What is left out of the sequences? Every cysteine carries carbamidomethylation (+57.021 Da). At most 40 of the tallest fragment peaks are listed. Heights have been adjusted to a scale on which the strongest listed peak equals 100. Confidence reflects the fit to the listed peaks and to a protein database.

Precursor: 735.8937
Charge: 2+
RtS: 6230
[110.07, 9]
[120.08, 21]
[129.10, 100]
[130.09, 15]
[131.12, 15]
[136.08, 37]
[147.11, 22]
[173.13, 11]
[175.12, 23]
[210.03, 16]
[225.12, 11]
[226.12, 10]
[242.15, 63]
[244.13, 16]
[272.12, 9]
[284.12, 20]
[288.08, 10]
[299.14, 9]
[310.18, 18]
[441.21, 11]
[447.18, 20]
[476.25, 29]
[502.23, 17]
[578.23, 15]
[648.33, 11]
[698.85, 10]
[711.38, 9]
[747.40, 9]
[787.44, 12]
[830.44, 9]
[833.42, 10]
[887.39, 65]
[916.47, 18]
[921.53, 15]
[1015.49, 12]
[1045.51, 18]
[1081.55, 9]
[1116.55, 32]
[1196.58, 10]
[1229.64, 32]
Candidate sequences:
#1 LQLAEEELEQLR (99%)
PTMs: none
Formula: C63H107N17O23
Precursor mass error: +0.2 ppm
Cleavages seen: 6 of 11
From protein: SAM domain-containing protein (DPMN_159617, A0A9D4IQV0)
Residues: 306-317
Neutral mass: 1469.773 Da
Residues the ladder does not order: L1-Q2, E7-L11
Fragment assignments:
  175.12 y1 +R
  787.44 y6
  916.47 y7 +E
  1045.51 y8 +E
  1116.55 y9 +A
  1229.64 y10 +L
  242.15 b2 +LQ
  225.12 b2-NH3

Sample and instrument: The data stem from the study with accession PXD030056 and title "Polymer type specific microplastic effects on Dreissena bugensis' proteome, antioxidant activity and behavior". Derived from Dreissena rostriformis bugensis. Quagga mussels (Dreissena bugensis) were exposed for nine days to microplastic particles of polyamide, polyethylene terephthalate, polystyrene or polylactic acid, or to ground mussel shell as a natural particle control. Behaviour, antioxidant enzyme activity and the digestive gland proteome were compared between exposure groups. Enzyme used for proteolysis: trypsin. Spectrometer: Q Exactive HF-X.